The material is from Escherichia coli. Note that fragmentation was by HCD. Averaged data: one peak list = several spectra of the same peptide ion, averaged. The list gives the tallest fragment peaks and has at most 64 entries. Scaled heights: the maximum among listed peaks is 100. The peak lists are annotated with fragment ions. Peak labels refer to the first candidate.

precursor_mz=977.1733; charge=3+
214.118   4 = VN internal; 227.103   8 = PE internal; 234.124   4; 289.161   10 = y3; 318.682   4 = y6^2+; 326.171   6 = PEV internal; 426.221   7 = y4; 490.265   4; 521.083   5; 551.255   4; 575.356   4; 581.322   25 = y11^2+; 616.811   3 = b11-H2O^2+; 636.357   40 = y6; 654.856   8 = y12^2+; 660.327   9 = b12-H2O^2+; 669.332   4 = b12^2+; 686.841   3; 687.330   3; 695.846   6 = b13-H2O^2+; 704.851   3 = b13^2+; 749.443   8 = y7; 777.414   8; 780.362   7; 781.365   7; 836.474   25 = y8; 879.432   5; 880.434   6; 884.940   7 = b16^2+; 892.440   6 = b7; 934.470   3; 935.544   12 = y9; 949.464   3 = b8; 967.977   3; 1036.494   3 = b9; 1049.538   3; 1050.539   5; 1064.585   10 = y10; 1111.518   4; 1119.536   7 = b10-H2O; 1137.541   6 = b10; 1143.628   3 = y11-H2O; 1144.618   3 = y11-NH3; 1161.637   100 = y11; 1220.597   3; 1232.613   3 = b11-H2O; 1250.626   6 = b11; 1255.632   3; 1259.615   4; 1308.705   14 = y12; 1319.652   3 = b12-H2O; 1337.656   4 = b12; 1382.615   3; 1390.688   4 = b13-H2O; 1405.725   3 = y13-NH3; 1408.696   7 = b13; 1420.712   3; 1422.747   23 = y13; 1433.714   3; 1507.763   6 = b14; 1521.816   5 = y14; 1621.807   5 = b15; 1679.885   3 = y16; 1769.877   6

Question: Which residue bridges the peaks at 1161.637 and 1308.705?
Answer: gap=147.068; residue=phenylalanine (F); residue mass=147.068

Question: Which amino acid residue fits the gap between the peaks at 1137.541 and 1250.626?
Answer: Between the peaks lies a gap of 113.085, matching leucine or isoleucine (L/I), for which the residue mass is 113.084.

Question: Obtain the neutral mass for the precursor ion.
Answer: It comes to 2928.498 Da, via (m/z − 1.00728) × 3.

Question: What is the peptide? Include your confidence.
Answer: LIK[+58.0055]YSDNGSTLSAVNFPEVSLPLHGGR (0.99)

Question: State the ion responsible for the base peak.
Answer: Peak m/z 1161.637 -> y11: the last 11 residues (PEVSLPLHGGR), charge 1+.

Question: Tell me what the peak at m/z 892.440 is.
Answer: Identity of m/z 892.440: b7 - the first 7 residues (LIKYSDN), charge 1+.

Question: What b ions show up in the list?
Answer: b7, b8, b9, b10, b11, b12, b13, b14, b15 and b16.